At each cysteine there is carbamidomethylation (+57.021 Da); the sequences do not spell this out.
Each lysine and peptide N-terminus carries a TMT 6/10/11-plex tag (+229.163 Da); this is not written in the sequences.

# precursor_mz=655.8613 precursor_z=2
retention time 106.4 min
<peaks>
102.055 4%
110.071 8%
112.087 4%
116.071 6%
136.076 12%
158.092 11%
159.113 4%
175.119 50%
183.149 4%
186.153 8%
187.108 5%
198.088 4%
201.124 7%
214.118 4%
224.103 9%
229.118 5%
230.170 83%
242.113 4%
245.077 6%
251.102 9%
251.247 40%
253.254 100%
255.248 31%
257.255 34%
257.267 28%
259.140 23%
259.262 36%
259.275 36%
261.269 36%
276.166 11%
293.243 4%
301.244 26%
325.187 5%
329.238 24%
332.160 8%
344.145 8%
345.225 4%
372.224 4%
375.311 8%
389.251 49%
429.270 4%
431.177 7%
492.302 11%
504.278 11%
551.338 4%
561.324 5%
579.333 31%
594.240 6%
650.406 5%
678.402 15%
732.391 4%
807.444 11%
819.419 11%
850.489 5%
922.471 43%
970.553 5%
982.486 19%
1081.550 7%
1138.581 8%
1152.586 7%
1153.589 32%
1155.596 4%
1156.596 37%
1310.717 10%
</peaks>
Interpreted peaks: 175.12 [y1], 276.17 [y2], 389.25 [y3], 504.28 [y4], 732.39 [y6], 819.42 [y7], 982.49 [y8], 329.24 [b1], 492.30 [b2], 579.33 [b3], 678.40 [b4], 807.44 [b5], 922.47 [b6], 158.09 [y1-NH3], 259.14 [y2-NH3], 372.22 [y3-NH3], 561.32 [b3-H2O], 301.24 [a1], 551.34 [a3], 650.41 [a4], 1310.72 [p], 344.15 [internal-VED], 431.18 [internal-SVED], 102.06 [imm E], 112.09 [imm R-NH3], 136.08 [imm Y], 230.17 [tag ion]
Peptide: VYSVEDITR
ID confidence: very high
Modifications: only the fixed ones
Molecular formula: C55[13C]4H96N13[15N]O19
Monoisotopic mass: 1309.7081 Da
Intensity explained: 47%
Backbone bonds with an ion: 8 of 8
Protein match: DNA replication licensing factor MCM6 (MGAL_10B011533, A0A8B6CMK8)
Organism: Mytilus galloprovincialis
Measured neutral mass: 1309.708 Da
Stretches of unproven order: none

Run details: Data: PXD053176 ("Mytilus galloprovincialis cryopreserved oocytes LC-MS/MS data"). This sample is of Mytilus galloprovincialis origin. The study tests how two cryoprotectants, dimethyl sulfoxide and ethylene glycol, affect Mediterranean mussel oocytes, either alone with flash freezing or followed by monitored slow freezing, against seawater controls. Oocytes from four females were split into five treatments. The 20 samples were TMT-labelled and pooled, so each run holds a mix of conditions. Sample conditions: material: oocytes; multiplexed conditions: seawater control, DMSO 1.5 M, ethylene glycol 1.5 M, each cryoprotectant with flash freezing or monitored slow freezing; fraction: 3. The peptides come from proteins digested with trypsin. The experiment used LTQ Orbitrap Elite as its mass spectrometer.